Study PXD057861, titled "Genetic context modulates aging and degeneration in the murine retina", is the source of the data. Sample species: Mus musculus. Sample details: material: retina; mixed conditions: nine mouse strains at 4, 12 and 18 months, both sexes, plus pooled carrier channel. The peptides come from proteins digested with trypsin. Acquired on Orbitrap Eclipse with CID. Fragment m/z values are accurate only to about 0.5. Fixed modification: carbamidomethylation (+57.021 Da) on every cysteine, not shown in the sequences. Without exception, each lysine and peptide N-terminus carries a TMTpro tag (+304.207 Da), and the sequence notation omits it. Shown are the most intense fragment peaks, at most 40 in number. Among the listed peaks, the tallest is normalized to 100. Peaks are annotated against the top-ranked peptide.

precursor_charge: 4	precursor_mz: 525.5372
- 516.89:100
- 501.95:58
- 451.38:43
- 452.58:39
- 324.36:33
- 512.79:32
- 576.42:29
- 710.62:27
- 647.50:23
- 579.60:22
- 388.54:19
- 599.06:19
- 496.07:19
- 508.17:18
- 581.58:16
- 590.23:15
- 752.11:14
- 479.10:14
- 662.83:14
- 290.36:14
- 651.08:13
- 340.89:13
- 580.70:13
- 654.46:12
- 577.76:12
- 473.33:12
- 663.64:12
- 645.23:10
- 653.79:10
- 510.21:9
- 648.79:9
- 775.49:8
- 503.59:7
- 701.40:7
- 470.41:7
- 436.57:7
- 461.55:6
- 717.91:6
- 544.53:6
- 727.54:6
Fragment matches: 451.38 (y1), 579.60 (y2), 290.36 (y2(2+)), 340.89 (y3(2+)), 470.41 (y6(2+)), 599.06 (y8(2+)), 662.83 (y9(2+)), 576.42 (b3), 647.50 (b4), 324.36 (b4(2+)), 775.49 (b5), 710.62 (b11(2+)), 717.91 (y10-18(2+)), 651.08 (b10-18(2+)), 701.40 (b11-18(2+)), 752.11 (b12-18(2+))
Candidates: {"EAAAQQQESATTQK": "99%"}
Modifications: only the fixed ones | Theoretical neutral mass: 2098.1152 Da | Mass error: +2.2 ppm | Share of listed intensity explained: 39% | Bond coverage: 8 of 13 | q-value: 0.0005 | Taxon: Mus musculus | Measured neutral mass: 2098.120 Da